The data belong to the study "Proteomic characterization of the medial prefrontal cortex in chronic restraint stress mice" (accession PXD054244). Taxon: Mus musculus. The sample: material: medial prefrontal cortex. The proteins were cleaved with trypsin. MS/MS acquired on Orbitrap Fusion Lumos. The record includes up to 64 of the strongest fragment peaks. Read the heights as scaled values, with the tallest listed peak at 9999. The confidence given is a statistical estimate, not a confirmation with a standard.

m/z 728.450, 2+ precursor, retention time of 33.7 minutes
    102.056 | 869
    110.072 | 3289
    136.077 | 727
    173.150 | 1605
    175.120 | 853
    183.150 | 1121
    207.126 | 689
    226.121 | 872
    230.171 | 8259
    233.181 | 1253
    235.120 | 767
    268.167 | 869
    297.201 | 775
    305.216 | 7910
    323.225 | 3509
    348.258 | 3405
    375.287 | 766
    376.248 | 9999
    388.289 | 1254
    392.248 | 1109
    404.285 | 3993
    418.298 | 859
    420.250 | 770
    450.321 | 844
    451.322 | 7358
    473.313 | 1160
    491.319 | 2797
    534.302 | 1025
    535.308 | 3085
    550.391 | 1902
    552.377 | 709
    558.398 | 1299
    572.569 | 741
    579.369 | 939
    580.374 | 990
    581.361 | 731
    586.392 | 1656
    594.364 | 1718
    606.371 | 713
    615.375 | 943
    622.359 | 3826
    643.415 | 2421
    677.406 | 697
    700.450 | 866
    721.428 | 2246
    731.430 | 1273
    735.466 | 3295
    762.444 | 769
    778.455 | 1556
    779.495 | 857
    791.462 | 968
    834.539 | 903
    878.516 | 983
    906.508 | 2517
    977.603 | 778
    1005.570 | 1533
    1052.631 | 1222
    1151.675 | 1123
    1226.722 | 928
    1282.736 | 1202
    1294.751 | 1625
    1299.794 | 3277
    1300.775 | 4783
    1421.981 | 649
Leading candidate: (tmtpro)-VSMVGQVK(tmtpro)
Conf.: almost certain
Molecular formula: C52[13C]14H116N12[15N]4O17S; Calculated monoisotopic mass: 1454.8776 Da; Intensity explained: 34%; Cleavages seen: 7 of 7; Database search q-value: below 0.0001; Species: Mus musculus; Observed mass: 1454.885 Da
Identified fragments:
305.216: tag ion
404.285: b1
451.322: y1
491.319: b2
550.391: y2
594.364: a3
622.359: b3
721.428: b4
735.466: y4
778.455: b5
834.539: y5
878.516: a6
906.508: b6
1005.570: b7